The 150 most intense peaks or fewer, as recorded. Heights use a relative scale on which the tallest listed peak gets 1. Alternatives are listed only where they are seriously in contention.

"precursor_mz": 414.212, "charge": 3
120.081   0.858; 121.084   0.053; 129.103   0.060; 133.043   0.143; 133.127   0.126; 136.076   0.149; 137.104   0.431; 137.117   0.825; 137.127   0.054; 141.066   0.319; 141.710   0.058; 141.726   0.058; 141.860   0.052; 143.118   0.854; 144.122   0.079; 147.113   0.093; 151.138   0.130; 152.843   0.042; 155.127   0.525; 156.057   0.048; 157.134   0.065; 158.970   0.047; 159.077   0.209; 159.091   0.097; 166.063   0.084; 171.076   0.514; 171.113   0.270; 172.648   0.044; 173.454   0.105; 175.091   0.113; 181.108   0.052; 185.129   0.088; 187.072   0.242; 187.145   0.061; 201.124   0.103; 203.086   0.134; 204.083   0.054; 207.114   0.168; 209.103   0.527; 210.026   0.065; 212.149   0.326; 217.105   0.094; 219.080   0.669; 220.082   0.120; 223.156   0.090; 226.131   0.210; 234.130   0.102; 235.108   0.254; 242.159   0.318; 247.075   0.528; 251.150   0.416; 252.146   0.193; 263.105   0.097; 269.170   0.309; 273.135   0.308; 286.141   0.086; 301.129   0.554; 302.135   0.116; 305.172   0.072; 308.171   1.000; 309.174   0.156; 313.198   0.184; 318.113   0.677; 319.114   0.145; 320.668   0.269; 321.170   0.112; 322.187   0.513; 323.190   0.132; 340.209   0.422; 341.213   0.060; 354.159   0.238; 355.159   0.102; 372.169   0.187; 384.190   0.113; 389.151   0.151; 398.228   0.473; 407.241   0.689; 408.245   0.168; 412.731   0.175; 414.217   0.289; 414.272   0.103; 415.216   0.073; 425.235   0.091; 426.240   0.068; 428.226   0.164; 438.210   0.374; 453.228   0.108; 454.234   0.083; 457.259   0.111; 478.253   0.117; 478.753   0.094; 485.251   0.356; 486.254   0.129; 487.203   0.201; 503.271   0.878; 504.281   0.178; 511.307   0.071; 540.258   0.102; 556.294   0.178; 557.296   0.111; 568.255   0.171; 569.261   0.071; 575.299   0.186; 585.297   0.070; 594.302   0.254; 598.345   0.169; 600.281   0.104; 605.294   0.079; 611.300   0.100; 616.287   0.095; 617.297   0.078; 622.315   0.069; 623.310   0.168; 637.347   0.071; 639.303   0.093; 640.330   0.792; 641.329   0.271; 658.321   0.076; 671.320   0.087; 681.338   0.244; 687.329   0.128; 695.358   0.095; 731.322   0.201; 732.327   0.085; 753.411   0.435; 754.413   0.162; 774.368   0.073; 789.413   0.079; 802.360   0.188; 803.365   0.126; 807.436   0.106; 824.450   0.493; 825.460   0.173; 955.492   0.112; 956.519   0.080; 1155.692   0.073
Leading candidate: VADMALHYANK[+8.0142] [high, 99%]
PTMs: a heavy SILAC label on K11; Chemical formula: C48[13C]6H85N13[15N]2O16S; Bonds covered: 9 of 10; Protein's organism: Homo sapiens; Stretches of unproven order: V1-A2
Annotated peaks: 136.076 immonium Y; 137.117 y1-H2O; 143.118 a2; 144.122 a2 13C; 155.127 y1; 171.113 b2; 252.146 y2-NH3; 269.170 y2; 286.141 b3; 318.113 internal ADM; 319.114 internal ADM 13C; 320.668 y5 2+; 321.170 y5 2+ 13C; 322.187 internal ALH; 323.190 internal ALH 13C; 340.209 y3; 341.213 y3 13C; 372.169 internal HYA; 389.151 internal ADMA; 414.217 internal LHY; 415.216 internal LHY 13C; 453.228 internal MALH; 478.253 y8 2+; 478.753 y8 2+ 13C; 485.251 internal ALHY; 486.254 internal ALHY 13C; 503.271 y4; 623.310 y5-NH3; 640.330 y5; 641.329 y5 13C; 753.411 y6; 754.413 y6 13C; 824.450 y7; 825.460 y7 13C; 955.492 y8

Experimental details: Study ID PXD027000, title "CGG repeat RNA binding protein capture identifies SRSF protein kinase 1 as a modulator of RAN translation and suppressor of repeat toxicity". Taxon: Homo sapiens. Sample details: strain: HEK293T; material: cells; extract: FLAG pull-down of PP7-tagged RNA. Proteins were proteolysed with trypsin. Peptides were fragmented with HCD and the spectra were recorded on Orbitrap Fusion.